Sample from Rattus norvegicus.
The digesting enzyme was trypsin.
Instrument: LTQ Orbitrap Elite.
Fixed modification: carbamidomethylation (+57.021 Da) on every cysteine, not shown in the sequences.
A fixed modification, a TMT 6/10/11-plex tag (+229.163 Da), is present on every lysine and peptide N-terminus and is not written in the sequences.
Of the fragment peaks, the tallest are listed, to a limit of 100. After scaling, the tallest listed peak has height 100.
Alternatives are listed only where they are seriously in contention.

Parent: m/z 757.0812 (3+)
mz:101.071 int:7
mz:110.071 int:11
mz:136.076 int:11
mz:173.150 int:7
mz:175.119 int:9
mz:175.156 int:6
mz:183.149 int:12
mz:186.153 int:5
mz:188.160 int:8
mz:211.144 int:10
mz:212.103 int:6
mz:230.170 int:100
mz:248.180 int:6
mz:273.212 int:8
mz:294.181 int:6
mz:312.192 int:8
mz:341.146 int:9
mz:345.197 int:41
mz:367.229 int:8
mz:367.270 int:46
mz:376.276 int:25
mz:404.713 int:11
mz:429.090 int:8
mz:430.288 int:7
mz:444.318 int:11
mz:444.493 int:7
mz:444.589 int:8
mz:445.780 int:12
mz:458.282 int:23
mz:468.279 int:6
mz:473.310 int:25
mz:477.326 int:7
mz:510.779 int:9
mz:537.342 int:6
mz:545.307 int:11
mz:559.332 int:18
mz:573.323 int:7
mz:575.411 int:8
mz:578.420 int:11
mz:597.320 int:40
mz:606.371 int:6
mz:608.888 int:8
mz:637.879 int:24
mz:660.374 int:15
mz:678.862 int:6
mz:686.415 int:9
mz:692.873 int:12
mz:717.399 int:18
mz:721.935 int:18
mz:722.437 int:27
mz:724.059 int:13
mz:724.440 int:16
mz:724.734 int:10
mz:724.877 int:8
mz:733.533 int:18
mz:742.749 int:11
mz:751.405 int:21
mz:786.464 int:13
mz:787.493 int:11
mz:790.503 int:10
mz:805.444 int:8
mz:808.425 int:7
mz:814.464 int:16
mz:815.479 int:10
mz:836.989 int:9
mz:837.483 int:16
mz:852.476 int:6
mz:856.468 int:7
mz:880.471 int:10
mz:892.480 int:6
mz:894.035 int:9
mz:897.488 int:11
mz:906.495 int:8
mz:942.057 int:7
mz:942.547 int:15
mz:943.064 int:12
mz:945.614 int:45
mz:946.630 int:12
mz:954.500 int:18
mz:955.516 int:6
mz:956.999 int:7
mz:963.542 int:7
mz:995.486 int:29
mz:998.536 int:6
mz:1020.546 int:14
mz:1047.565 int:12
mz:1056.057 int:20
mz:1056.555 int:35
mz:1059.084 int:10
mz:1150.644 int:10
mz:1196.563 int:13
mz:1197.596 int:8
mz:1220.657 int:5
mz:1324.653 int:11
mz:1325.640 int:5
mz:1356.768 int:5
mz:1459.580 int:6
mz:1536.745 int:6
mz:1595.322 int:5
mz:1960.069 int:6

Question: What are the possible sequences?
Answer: DLTTGYDSNQPDKK [very strong, 99%]

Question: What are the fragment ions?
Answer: {"Q immonium": 101.07, "Y immonium": 136.08, "whole tag": 230.17, "internal QPD": 341.15, "b1": 345.20, "y2^2+": 367.27, "y1": 376.28, "a2": 430.29, "b2": 458.28, "y4^2+": 473.31, "y5^2+": 537.34, "b3": 559.33, "y7^2+": 637.88, "b4": 660.37, "b5": 717.40, "y2": 733.53, "parent-NH3^3+": 751.41, "y4": 945.61, "b7": 995.49, "b9": 1196.56}

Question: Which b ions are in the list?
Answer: b1, b2, b3, b4, b5, b7 and b9.

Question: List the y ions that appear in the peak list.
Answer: y1, y2, y4, y5 and y7.

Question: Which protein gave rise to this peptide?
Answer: Phosphoglucomutase 2 (Pgm2, F7FLB2), residues 551 to 564.

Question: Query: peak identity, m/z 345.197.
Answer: Peak at m/z 345.197, assigned b1: the first residue (D), charge 1+.